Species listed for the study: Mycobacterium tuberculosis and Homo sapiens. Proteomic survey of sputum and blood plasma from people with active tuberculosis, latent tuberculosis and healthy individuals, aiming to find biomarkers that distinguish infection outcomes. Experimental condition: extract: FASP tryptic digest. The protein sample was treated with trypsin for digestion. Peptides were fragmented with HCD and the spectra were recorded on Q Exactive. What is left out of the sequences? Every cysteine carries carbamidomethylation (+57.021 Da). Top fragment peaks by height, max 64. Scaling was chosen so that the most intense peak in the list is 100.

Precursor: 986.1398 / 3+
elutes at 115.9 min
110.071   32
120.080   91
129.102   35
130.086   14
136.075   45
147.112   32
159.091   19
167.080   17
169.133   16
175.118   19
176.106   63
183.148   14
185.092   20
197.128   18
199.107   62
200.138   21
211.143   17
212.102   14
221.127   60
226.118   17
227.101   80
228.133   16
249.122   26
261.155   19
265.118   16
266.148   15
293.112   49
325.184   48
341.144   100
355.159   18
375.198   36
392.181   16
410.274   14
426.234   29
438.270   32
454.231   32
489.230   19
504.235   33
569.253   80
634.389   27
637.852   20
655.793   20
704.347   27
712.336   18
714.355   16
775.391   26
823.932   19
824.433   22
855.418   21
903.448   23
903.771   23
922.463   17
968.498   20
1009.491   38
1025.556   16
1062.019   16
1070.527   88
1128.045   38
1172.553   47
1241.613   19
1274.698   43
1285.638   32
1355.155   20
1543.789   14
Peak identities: 147.11 -> y1 +K | 261.16 -> y2 +N | 375.20 -> y3 +N | 504.24 -> y4 +E | 704.35 -> y6 +SI | 775.39 -> y7 +A | 922.46 -> y8 +F | 1009.49 -> y9 +S | 1172.55 -> y10 +Y | 1285.64 -> y11 +I | 1070.53 -> y18++ | 1128.05 -> y19++ +D | 1241.61 -> y21++ +NI | 249.12 -> b2 +FT | 129.10 -> y1-H2O | 130.09 -> y1-NH3 | 1062.02 -> y18-NH3++ | 221.13 -> a2 | 341.14 -> internal PEN | 454.23 -> internal PENI | 569.25 -> internal PENID | 110.07 -> imm. H | 120.08 -> imm. F | 136.08 -> imm. Y
Putative IDs:
  FTPENIDPFLCSHLIYSFASIENNK (confidence 0.99)
PTMs: only the fixed ones
Chemical formula: C135H198N32O41S
Error: -4.6 ppm
Intensity explained: 50%
Backbone bonds with an ion: 14 of 24
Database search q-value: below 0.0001
Protein: Chitinase-3-like protein 2 (CHI3L2, Q15782)
Location: 46-70
Precursor neutral mass: 2955.398 Da
Order taken from the database: F1-T2, P3-E4, N5-I6, P8-L14, S20-I21